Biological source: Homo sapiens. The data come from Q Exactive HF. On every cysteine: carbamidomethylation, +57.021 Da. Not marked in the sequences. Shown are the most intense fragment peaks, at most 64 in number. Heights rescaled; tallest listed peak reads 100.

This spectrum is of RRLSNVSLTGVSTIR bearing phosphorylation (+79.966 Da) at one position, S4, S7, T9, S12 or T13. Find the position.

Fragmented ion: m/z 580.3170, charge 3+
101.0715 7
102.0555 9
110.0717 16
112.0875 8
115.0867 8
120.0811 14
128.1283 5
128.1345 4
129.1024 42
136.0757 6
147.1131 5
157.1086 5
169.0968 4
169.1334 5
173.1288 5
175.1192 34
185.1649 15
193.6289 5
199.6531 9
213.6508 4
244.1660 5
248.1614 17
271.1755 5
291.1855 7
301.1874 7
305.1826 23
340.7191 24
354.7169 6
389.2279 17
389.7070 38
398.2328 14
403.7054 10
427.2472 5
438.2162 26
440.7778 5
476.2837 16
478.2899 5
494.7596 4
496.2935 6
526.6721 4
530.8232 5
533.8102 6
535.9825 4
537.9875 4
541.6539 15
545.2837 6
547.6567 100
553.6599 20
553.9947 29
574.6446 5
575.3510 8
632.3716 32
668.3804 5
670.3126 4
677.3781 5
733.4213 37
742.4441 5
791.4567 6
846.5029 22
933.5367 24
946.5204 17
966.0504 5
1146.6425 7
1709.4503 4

The modification is on S4: RRLS(ph)NVSLTGVSTIR. S4 accounts for b6^2 at 403.7054, y9 at 933.5367 and y11 at 1146.6425, which S7 cannot do. Compatible with y7 at 733.4213, y8 at 846.5029 and y9 at 933.5367: S4. Not compatible: T9. A modification at S4 accounts for y6 at 632.3716, y7 at 733.4213 and y9 at 933.5367, whereas one at S12 does not.

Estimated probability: 99%
Peak assignments: 175.12 -> y1 +R; 476.28 -> y4 +STI; 575.35 -> y5 +V; 632.37 -> y6 +G; 733.42 -> y7 +T; 846.50 -> y8 +L; 933.54 -> y9 +S; 1146.64 -> y11 +NV; 157.11 -> b2^2 +RR; 213.65 -> b3^2 +L; 403.71 -> b6^2 +S(ph)NV; 271.18 -> y2-17; 248.16 -> b4-98^2; 305.18 -> b5-98^2; 354.72 -> b6-98^2; 398.23 -> b7-98^2; 438.22 -> b7-18^2; 494.76 -> b8-18^2; 545.28 -> b9-18^2; 533.81 -> b10-98^2; 677.38 -> b13-98^2; 547.66 -> precursor-98^3; 574.64 -> precursor-17^3; 112.09 -> R-17 immonium